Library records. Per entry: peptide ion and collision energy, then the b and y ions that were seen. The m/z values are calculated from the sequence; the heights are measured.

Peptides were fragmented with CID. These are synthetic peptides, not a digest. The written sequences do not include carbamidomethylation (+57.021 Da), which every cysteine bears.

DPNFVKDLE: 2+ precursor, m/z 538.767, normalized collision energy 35
213.087 : 90 b2+
261.145 : 60 y2+
302.171 : 10 y5++
327.130 : 120 b3+
351.184 : 20 b6++
376.171 : 50 y3+
408.698 : 90 b7++
432.727 : 100 y7++
465.240 : 230 b8++
474.198 : 509 b4+
481.253 : 400 y8++
504.266 : 659 y4+
573.267 : 270 b5+
603.335 : 999 y5+
701.362 : 70 b6+
750.403 : 320 y6+
816.389 : 190 b7+
864.446 : 180 y7+
929.473 : 519 b8+

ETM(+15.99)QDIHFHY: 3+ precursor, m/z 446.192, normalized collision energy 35
182.081 : 45 y1+
302.137 : 23 y4++
358.679 : 659 y5++
416.193 : 613 y6++
480.222 : 999 y7++
553.740 : 227 y8++
578.248 : 45 b9++
603.267 : 114 y4+
604.264 : 45 y9++
621.218 : 45 b5+

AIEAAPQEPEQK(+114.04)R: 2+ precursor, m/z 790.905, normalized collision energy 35
314.171 : 30 b3+
385.208 : 70 b4+
417.257 : 20 y2+
456.245 : 120 b5+
545.315 : 50 y3+
563.286 : 450 y8++
598.805 : 130 y9++
634.323 : 80 y10++
681.357 : 20 b7+
698.844 : 90 y11++
771.411 : 350 y5+
810.399 : 70 b8+
900.453 : 90 y6+
1028.512 : 30 y7+
1036.495 : 10 b10+
1125.565 : 999 y8+
1164.553 : 10 b11+
1196.602 : 80 y9+
1267.639 : 20 y10+
1406.691 : 30 b12+

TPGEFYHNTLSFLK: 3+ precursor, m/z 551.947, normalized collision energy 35
199.108 : 83 b2+
385.172 : 55 b4+
407.265 : 55 y3+
416.685 : 166 b7++
473.706 : 166 b8++
480.269 : 111 y8++
494.297 : 83 y4+
524.230 : 83 b9++
561.801 : 55 y9++
607.381 : 111 y5+
635.335 : 305 y10++
695.304 : 55 b6+
697.822 : 28 b12++
699.856 : 139 y11++
708.429 : 139 y6+
728.367 : 999 y12++
776.893 : 582 y13++
822.472 : 250 y7+
959.531 : 28 y8+

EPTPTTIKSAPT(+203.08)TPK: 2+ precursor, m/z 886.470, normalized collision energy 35
345.213 : 40 y3+
516.782 : 10 y8++
573.324 : 100 y9++
623.848 : 20 y10++
649.340 : 250 y4+
674.372 : 10 y11++
722.898 : 450 y12++
740.383 : 150 b7+
746.393 : 220 y5+
764.891 : 40 b13++
773.422 : 210 y13++
813.417 : 50 b14++
817.430 : 110 y6+
821.949 : 999 y14++
868.477 : 759 b8+
904.462 : 200 y7+
955.509 : 30 b9+
1026.547 : 200 b10+
1032.557 : 290 y8+
1123.599 : 420 b11+
1145.641 : 50 y9+
1246.689 : 40 y10+
1347.737 : 10 y11+
1427.726 : 20 b12+
1444.789 : 60 y12+
1528.774 : 50 b13+
1625.827 : 10 b14+

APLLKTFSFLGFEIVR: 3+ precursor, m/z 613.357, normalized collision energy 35
274.187 : 40 y2+
282.181 : 20 b3+
332.195 : 60 y5++
360.706 : 10 y6++
387.271 : 120 y3+
395.265 : 60 b4+
417.248 : 100 y7++
490.782 : 20 y8++
503.292 : 70 b9++
516.314 : 230 y4+
523.360 : 40 b5+
534.298 : 10 y9++
559.834 : 410 b10++
588.345 : 130 b11++
661.879 : 80 b12++
663.382 : 270 y5+
720.404 : 999 y6+
722.403 : 130 y12++
726.400 : 110 b13++
771.476 : 20 b7+
778.945 : 80 y13++
782.942 : 40 b14++
832.477 : 40 b15++
833.488 : 130 y7+
835.487 : 200 y14++
858.508 : 30 b8+
1005.577 : 140 b9+
1118.661 : 30 b10+
1175.682 : 30 b11+

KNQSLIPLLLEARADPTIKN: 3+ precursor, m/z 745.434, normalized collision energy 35
243.145 : 20 b2+
261.156 : 30 y2+
493.275 : 10 y9++
571.320 : 20 b5+
572.340 : 260 y5+
614.338 : 30 y11++
660.898 : 20 b12++
670.880 : 30 y12++
684.404 : 70 b6+
727.422 : 110 y13++
758.404 : 10 y7+
774.467 : 20 b14++
775.949 : 50 y14++
832.491 : 999 y15++
880.507 : 30 b16++
889.033 : 40 y16++
894.541 : 20 b8+
931.031 : 90 b17++
932.549 : 90 y17++
985.543 : 20 y9+
987.573 : 549 b18++
996.578 : 90 y18++
1007.625 : 20 b9+
1051.620 : 80 b19++
1053.599 : 310 y19++
1114.585 : 10 y10+
1249.751 : 20 b11+
1550.890 : 10 y14+

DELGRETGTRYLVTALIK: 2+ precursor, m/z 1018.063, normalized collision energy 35
444.318 : 10 y4+
545.366 : 20 y5+
558.276 : 20 b10++
571.283 : 40 b5+
644.434 : 20 y6+
696.349 : 20 b12++
700.326 : 50 b6+
745.884 : 20 b13++
757.518 : 40 y7+
796.407 : 40 b14++
801.374 : 30 b7+
810.975 : 20 y14++
831.926 : 240 b15++
839.486 : 50 y15++
858.395 : 30 b8+
888.468 : 170 b16++
896.028 : 779 y16++
920.582 : 40 y8+
945.010 : 210 b17++
960.549 : 999 y17++
1076.683 : 20 y9+
1115.544 : 20 b10+
1177.730 : 10 y10+
1234.752 : 20 y11+
1335.799 : 60 y12+
1464.842 : 40 y13+
1490.760 : 10 b13+

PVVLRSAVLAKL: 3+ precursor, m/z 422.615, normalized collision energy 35
132.102 : 20 y1+
197.128 : 140 b2+
260.197 : 30 y2+
283.195 : 20 b5++
296.197 : 30 b3+
326.711 : 10 b6++
331.234 : 30 y3+
351.231 : 10 y7++
362.229 : 40 b7++
409.281 : 20 b4+
411.763 : 100 b8++
444.318 : 30 y4+
468.305 : 130 b9++
485.824 : 150 y9++
503.824 : 70 b10++
535.358 : 999 y10++
543.386 : 30 y5+
567.872 : 50 b11++
584.892 : 400 y11++
723.451 : 30 b7+
822.520 : 30 b8+
935.604 : 30 b9+
1006.641 : 50 b10+

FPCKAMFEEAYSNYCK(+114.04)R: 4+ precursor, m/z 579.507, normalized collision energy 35
175.119 : 100 y1+
209.132 : 10 y2++
245.128 : 120 b2+
247.455 : 10 y4+++
267.131 : 10 b4++
285.469 : 10 y5+++
289.147 : 150 y3++
302.649 : 50 b5++
314.480 : 20 y6+++
368.169 : 70 b6++
368.835 : 50 y7+++
370.679 : 500 y4++
392.514 : 30 y8+++
405.159 : 120 b3+
417.257 : 579 y2+
427.701 : 330 y5++
435.528 : 50 y9+++
441.704 : 160 b7++
471.217 : 300 y6++
478.542 : 40 y10+++
506.225 : 360 b8++
527.565 : 150 y11+++
533.254 : 180 b4+
552.748 : 500 y7++
570.746 : 999 b9++
571.245 : 539 y12+++
588.267 : 200 y8++
604.291 : 120 b5+
606.265 : 529 b10++
637.622 : 90 y14+++
652.788 : 420 y9++
687.797 : 500 b11++
690.966 : 919 y15+++
714.302 : 120 b16+++
717.309 : 659 y10++
723.317 : 969 y16+++
731.312 : 310 b12++
735.332 : 420 b6+
740.351 : 569 y4+
788.334 : 839 b13++
790.844 : 170 y11++
854.394 : 110 y5+
856.364 : 80 y12++
869.866 : 80 b14++
882.400 : 90 b7+
941.426 : 100 y6+
949.881 : 30 b15++
1011.443 : 80 b8+
1104.489 : 10 y7+
1140.485 : 10 b9+
1211.522 : 20 b10+

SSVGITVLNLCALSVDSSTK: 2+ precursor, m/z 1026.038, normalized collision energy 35
331.161 : 20 b4+
335.193 : 20 y3+
422.225 : 180 y4+
444.245 : 90 b5+
534.255 : 20 y10++
537.251 : 290 y5+
545.293 : 60 b6+
590.798 : 80 y11++
636.320 : 220 y6+
644.361 : 100 b7+
647.819 : 20 y12++
704.361 : 70 y13++
723.352 : 949 y7+
753.895 : 10 y14++
757.445 : 150 b8+
804.419 : 40 y15++
836.436 : 360 y8+
860.961 : 60 y16++
871.488 : 100 b9+
889.472 : 110 y17++
907.473 : 430 y9+
939.006 : 100 y18++
982.522 : 130 y19++
984.572 : 340 b10+
1067.504 : 929 y10+
1144.603 : 260 b11+
1180.588 : 430 y11+
1215.640 : 130 b12+
1294.631 : 999 y12+
1328.724 : 250 b13+
1407.715 : 829 y13+
1415.756 : 100 b14+
1506.783 : 210 y14+
1514.825 : 60 b15+
1607.831 : 390 y15+
1629.852 : 70 b16+
1716.884 : 50 b17+
1777.936 : 30 y17+
1904.963 : 40 b19+

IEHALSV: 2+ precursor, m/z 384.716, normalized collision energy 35
118.086 : 200 y1+
205.118 : 719 y2+
243.134 : 40 b2+
318.202 : 40 y3+
326.177 : 130 b6++
451.230 : 140 b4+
526.298 : 60 y5+
564.314 : 999 b5+
651.346 : 909 b6+
655.341 : 60 y6+